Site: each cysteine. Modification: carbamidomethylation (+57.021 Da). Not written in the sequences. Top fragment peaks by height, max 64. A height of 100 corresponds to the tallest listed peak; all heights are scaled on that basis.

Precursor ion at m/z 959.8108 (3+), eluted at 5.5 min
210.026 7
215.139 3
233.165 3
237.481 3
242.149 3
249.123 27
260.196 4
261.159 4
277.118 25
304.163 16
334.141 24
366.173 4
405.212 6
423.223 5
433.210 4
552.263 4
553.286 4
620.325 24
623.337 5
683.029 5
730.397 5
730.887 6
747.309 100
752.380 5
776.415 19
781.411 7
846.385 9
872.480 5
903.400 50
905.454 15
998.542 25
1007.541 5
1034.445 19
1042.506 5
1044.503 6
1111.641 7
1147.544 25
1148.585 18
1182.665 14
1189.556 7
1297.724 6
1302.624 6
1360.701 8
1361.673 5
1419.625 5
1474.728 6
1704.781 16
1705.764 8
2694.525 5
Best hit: EPEITQLCAFLQSGGVEIEGVGSSELK (confidence 60%) / EPEIAQLCTFLQSGGVEIEGVGSSELK (confidence 30%)
More than one sequence is compatible with the scan.
Annotation, taking the likeliest candidate: [(260.196, "y2"), (620.325, "y6"), (776.415, "y8"), (905.454, "y9"), (1360.701, "y14"), (1042.506, "b9"), (1189.556, "b10"), (1302.624, "b11"), (552.263, "b5-H2O")]
Apparently also in the isolation window: FEGVFFAIGAHPYDVESFDESLFEK (3+), giving b2 277.118, b3 334.141, y3 423.223, b4 433.210, y5 623.337, y6 752.380

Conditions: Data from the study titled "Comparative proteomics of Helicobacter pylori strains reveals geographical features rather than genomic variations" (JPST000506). Sample details: organism: Helicobacter pylori. The protease here was trypsin.